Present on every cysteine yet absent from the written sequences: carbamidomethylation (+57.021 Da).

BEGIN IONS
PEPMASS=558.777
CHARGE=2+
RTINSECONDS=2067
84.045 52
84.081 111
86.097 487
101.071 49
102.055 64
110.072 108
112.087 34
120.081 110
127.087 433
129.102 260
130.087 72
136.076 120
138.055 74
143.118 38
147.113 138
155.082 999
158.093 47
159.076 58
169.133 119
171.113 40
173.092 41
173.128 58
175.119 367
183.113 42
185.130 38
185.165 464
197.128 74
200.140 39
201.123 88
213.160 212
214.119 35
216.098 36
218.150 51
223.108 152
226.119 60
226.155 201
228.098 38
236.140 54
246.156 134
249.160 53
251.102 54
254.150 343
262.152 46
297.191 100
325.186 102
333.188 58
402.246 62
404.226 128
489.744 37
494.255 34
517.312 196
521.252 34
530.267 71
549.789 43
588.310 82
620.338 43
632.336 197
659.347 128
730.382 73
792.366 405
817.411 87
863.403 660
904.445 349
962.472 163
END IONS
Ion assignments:
m/z 175.119: y1+ +R
m/z 262.152: y2+ +S
m/z 333.188: y3+ +A
m/z 404.226: y4+ +A
m/z 517.312: y5+ +I
m/z 632.336: y6+ +D
m/z 792.366: y7+ +C
m/z 863.403: y8+ +A
m/z 962.472: y9+ +V
m/z 530.267: y10++ +P
m/z 155.082: b2+ +GP
m/z 254.150: b3+ +V
m/z 325.186: b4+ +A
m/z 158.093: y1-NH3+
m/z 236.140: b3-H2O+
m/z 127.087: a2+
m/z 226.155: a3+
m/z 297.191: a4+
m/z 143.118: int VA-CO
m/z 159.076: int AS
m/z 169.133: int PV-CO
m/z 171.113: int VA
m/z 185.130: int IA
m/z 197.128: int PV
m/z 86.097: immonium L/I
m/z 112.087: immonium R-NH3
Call: GPVACDIAASR
Posterior probability: 99%
Mods: only the fixed ones; Theoretical neutral mass: 1115.5393 Da; Cleavages seen: 10 of 10; Protein match: Cathepsin Z-like proteinase (Esi_0105_0066, D7FH69); Species: Ectocarpus siliculosus; Neutral mass: 1115.539 Da
Likely interfering peptide: VLSSAAADNIR/2 at m/z 558.80, with b2+ 213.160, y3+ 402.246, y5+ 588.310, y6+ 659.347, y7+ 730.382, y8+ 817.411, y9+ 904.445

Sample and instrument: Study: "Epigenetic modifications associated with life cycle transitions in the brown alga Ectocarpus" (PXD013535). Sample organism: Ectocarpus siliculosus. Sample conditions: strain: Ec32; material: histones from isolated nuclei; extract: acid-extracted histones, SDS-PAGE gel band, protease digest. Cleavage enzyme: trypsin. Run on Q Exactive HF-X, fragmented with HCD.